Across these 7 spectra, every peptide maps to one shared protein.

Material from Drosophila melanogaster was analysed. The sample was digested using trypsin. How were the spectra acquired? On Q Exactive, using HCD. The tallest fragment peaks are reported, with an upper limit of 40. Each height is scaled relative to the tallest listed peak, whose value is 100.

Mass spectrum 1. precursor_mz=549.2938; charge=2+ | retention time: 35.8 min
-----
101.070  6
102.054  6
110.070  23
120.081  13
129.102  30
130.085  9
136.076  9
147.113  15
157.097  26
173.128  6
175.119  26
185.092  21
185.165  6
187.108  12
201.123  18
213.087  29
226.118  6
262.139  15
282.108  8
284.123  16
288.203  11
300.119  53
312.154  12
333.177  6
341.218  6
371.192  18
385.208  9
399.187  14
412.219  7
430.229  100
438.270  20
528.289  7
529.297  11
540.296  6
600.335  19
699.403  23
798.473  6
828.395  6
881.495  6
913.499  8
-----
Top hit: SPDVVAVPADK
Estimated probability: 99%
Annotated peaks: [(147.11, "y1+"), (262.14, "y2+"), (333.18, "y3+"), (430.23, "y4+"), (529.30, "y5+"), (600.34, "y6+"), (699.40, "y7+"), (798.47, "y8+"), (913.50, "y9+"), (185.09, "b2+"), (300.12, "b3+"), (399.19, "b4+"), (129.10, "y1-H2O+"), (130.09, "y1-NH3+"), (412.22, "y4-H2O+"), (282.11, "b3-H2O+"), (157.10, "a2+"), (371.19, "a4+"), (213.09, "internal PD"), (284.12, "internal PAD"), (312.15, "internal PDV"), (385.21, "internal DVVA")]

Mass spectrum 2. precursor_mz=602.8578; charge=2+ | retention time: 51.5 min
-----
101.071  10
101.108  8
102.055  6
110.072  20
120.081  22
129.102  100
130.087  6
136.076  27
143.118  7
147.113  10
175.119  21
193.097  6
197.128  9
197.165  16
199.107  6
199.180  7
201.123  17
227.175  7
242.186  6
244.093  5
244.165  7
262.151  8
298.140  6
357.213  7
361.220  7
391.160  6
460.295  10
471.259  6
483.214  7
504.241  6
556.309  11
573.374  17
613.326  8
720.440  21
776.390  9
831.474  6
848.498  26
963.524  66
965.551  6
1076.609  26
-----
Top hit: KIDQFLVVSR
Estimated probability: 99%
Annotated peaks: [(175.12, "y1+"), (262.15, "y2+"), (361.22, "y3+"), (573.37, "y5+"), (720.44, "y6+"), (848.50, "y7+"), (963.52, "y8+"), (1076.61, "y9+"), (242.19, "b2+"), (357.21, "b3+"), (831.47, "y7-NH3+"), (101.11, "a1+"), (244.09, "internal DQ"), (391.16, "internal DQF"), (504.24, "internal IDQF"), (101.07, "immonium Q"), (120.08, "immonium F")]

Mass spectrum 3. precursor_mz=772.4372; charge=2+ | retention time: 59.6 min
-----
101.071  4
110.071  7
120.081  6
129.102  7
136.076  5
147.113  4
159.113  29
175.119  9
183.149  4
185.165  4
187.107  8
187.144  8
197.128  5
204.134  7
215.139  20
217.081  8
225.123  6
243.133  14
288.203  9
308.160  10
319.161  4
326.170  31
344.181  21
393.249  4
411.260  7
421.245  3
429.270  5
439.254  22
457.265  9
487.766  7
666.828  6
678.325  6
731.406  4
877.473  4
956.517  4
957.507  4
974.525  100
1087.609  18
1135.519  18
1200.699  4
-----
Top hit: ELTIIPTQATSTIR
Estimated probability: 99%
Annotated peaks: [(175.12, "y1+"), (288.20, "y2+"), (877.47, "y8+"), (974.53, "y9+"), (487.77, "y9++"), (1087.61, "y10+"), (1200.70, "y11+"), (243.13, "b2+"), (344.18, "b3+"), (457.27, "b4+"), (956.52, "y9-H2O+"), (957.51, "y9-NH3+"), (225.12, "b2-H2O+"), (326.17, "b3-H2O+"), (439.25, "b4-H2O+"), (215.14, "a2+"), (429.27, "a4+"), (101.07, "immonium Q")]

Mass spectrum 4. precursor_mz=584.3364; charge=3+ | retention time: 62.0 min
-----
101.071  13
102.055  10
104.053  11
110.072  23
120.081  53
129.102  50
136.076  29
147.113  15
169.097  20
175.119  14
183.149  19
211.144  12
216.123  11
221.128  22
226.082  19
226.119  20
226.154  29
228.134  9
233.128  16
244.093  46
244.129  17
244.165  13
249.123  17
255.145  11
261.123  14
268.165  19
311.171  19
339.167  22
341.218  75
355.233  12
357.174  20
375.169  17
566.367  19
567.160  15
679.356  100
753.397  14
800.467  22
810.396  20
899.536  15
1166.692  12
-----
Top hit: DKMPLPAVVSFPKPPK
Estimated probability: 99%
Annotated peaks: [(147.11, "y1+"), (244.17, "y2+"), (341.22, "y3+"), (566.37, "y5+"), (800.47, "y7+"), (899.54, "y8+"), (1166.69, "y11+"), (244.13, "b2+"), (375.17, "b3+"), (753.40, "b7+"), (129.10, "y1-H2O+"), (226.15, "y2-H2O+"), (226.12, "b2-H2O+"), (268.17, "internal PAV"), (104.05, "immonium M"), (120.08, "immonium F")]

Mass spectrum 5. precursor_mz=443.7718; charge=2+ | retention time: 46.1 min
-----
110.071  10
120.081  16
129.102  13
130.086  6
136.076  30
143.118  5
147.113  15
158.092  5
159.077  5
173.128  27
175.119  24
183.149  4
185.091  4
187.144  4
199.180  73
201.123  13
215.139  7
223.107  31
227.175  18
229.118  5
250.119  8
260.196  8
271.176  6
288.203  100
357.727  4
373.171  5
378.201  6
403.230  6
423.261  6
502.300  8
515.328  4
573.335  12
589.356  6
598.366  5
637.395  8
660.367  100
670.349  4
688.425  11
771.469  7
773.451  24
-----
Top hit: ILSAVDLR
Estimated probability: 99%
Annotated peaks: [(175.12, "y1+"), (288.20, "y2+"), (403.23, "y3+"), (502.30, "y4+"), (573.34, "y5+"), (660.37, "y6+"), (773.45, "y7+"), (227.18, "b2+"), (158.09, "y1-NH3+"), (271.18, "y2-NH3+"), (199.18, "a2+"), (159.08, "internal SA"), (173.13, "internal LS-CO"), (201.12, "internal LS"), (229.12, "internal DL"), (373.17, "internal SAVD")]

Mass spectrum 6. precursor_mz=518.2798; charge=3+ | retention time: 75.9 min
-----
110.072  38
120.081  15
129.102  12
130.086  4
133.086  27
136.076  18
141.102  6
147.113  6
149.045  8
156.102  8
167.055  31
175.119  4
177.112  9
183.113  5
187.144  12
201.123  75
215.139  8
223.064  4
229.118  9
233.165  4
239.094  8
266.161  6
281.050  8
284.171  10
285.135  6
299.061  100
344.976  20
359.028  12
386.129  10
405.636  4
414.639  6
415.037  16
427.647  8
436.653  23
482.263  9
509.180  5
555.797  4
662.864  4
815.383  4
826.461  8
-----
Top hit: DITLFHAMNILHK
Estimated probability: 99%
Annotated peaks: [(147.11, "y1+"), (284.17, "y2+"), (826.46, "y7+"), (482.26, "y8++"), (555.80, "y9++"), (662.86, "y11++"), (229.12, "b2+"), (129.10, "y1-H2O+"), (130.09, "y1-NH3+"), (266.16, "y2-H2O+"), (201.12, "a2+"), (110.07, "immonium H"), (120.08, "immonium F")]

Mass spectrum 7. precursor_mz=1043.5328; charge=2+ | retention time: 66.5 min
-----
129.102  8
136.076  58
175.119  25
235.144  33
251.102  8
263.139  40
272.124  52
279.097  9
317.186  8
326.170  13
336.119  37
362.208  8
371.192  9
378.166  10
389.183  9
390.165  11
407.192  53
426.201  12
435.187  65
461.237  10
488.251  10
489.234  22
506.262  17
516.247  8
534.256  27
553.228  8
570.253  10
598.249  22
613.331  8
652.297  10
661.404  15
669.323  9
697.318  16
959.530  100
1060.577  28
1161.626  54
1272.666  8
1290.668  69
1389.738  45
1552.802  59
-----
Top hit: VGDYVYVETTPNSPYLIR
Estimated probability: 99%
Annotated peaks: [(175.12, "y1+"), (661.40, "y5+"), (959.53, "y8+"), (1060.58, "y9+"), (1161.63, "y10+"), (1290.67, "y11+"), (1389.74, "y12+"), (1552.80, "y13+"), (272.12, "b3+"), (435.19, "b4+"), (534.26, "b5+"), (697.32, "b6+"), (1272.67, "y11-H2O+"), (516.25, "b5-H2O+"), (129.10, "a2+"), (407.19, "a4+"), (506.26, "a5+"), (669.32, "a6+"), (235.14, "internal YV-CO"), (251.10, "internal DY-CO"), (263.14, "internal YV"), (279.10, "internal DY"), (336.12, "internal GDY"), (362.21, "internal VYV"), (378.17, "internal DYV"), (426.20, "internal YVY"), (461.24, "internal SPYL"), (136.08, "immonium Y")]

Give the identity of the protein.
Metastasis-associated protein MTA3 (MTA1-like, A0A0B4KG70).

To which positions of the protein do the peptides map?
VGDYVYVETTPNSPYLIR (8-25), KIDQFLVVSR (274-283), DITLFHAMNILHK (313-325), DKMPLPAVVSFPKPPK (687-702), SPDVVAVPADK (717-727), ELTIIPTQATSTIR (728-741), ILSAVDLR (841-848).

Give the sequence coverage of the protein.
Coverage 10% (90/922 residues).